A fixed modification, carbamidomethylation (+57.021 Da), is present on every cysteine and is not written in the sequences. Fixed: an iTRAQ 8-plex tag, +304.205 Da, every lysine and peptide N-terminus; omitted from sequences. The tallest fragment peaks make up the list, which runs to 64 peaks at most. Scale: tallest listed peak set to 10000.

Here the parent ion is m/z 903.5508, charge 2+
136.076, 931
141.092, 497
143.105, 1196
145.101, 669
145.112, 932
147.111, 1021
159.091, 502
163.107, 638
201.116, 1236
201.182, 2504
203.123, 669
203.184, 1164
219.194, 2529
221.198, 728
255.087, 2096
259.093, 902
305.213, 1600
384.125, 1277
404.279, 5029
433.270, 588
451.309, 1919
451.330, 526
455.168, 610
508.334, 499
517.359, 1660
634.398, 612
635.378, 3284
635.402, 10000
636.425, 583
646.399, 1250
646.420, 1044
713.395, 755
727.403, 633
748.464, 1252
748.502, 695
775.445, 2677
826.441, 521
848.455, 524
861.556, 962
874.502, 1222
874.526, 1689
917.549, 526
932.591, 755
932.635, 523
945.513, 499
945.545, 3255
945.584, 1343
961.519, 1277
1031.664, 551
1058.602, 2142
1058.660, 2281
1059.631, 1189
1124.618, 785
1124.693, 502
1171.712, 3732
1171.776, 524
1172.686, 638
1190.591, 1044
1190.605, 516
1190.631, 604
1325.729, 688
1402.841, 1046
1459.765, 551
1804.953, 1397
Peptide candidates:
  VLEEVALIPSK (0.99)
Formula: C69[13C]14H144N18[15N]2O23 | Error: -14.0 ppm | Share of listed intensity explained: 43% | Bonds covered: 9 of 10 | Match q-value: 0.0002 | Observed mass: 1805.087 Da
Assigned peaks:
y3: 635.402
b1: 404.279
b8: 1171.712
b6: 945.545
b4: 775.445
b7: 1058.660
y1: 451.309
b5: 874.526
b2: 517.359
b3: 646.399
y10: 1402.841
y5: 861.556
y6: 932.591
y7: 1031.664
a6: 917.549

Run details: The sample under study is from Arachis hypogaea. Sample details: run type: fraction series; material: shell; extract: high-pH reversed-phase peptide fraction; itraq channels: mixed treatment conditions. Peptides were generated by digestion with trypsin. Acquired on TripleTOF 5600.